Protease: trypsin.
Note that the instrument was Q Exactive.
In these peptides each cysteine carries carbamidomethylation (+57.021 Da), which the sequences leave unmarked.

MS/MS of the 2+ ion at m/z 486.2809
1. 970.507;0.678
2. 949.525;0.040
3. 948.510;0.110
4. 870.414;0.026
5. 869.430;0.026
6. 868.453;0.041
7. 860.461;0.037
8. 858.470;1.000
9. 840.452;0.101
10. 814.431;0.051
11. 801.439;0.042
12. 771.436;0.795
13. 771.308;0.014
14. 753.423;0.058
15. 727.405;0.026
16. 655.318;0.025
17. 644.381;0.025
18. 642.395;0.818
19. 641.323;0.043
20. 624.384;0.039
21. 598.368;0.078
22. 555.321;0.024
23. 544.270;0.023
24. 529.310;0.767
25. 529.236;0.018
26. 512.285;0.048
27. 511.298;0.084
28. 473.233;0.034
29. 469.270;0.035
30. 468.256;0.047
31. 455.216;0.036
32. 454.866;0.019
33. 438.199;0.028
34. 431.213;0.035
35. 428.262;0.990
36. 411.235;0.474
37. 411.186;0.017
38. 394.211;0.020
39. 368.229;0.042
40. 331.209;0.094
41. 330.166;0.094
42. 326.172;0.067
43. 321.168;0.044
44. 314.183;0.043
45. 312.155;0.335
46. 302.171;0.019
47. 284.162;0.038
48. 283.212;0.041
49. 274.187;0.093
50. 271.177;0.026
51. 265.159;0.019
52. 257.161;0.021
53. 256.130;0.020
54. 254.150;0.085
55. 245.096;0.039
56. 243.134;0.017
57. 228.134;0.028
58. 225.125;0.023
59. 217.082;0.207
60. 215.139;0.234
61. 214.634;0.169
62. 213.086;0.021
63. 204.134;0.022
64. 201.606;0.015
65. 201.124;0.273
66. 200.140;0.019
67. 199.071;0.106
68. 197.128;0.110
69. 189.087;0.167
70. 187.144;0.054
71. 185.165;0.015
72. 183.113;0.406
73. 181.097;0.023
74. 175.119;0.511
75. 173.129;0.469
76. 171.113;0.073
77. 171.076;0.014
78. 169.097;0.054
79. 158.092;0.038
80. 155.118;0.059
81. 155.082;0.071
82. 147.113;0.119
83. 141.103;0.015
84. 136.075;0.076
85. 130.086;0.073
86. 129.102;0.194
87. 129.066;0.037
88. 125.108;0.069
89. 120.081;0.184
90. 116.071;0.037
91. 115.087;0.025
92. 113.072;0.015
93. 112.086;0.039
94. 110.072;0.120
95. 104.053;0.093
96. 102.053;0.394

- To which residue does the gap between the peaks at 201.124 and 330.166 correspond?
  The interval measures 129.042 and matches glutamate (E), residue mass 129.043.

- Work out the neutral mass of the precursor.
  The value is 970.547 Da, the product of (m/z − 1.00728) and 2.

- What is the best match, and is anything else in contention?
  LSEITPGVR
ID confidence: near certain, 99%

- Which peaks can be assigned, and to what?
  175.119 → y1
274.187 → y2
331.209 → y3
428.262 → y4
214.634 → y4++
529.310 → y5
265.159 → y5++
642.395 → y6
771.436 → y7
858.470 → y8
201.124 → b2
330.166 → b3
158.092 → y1-NH3
257.161 → y2-NH3
314.183 → y3-NH3
411.235 → y4-NH3
511.298 → y5-H2O
512.285 → y5-NH3
624.384 → y6-H2O
753.423 → y7-H2O
840.452 → y8-H2O
183.113 → b2-H2O
312.155 → b3-H2O
173.129 → a2
302.171 → a3
155.082 → internal PG
187.144 → internal IT-CO
189.087 → internal SE-CO
197.128 → internal IT-H2O
199.071 → internal SE-H2O
215.139 → internal IT
217.082 → internal SE
225.125 → internal EI-H2O
243.134 → internal EI
254.150 → internal PGV
256.130 → internal TPG
431.213 → internal SEIT
112.086 → R-NH3 immonium

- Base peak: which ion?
  The ion y8 gives the peak at m/z 858.470; it corresponds to the last 8 residues (SEITPGVR), charge 1+.

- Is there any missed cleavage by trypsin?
  None present.

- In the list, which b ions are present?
  b2 and b3.

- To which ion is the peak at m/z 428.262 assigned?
  m/z 428.262 represents y4, namely the last 4 residues (PGVR), charge 1+.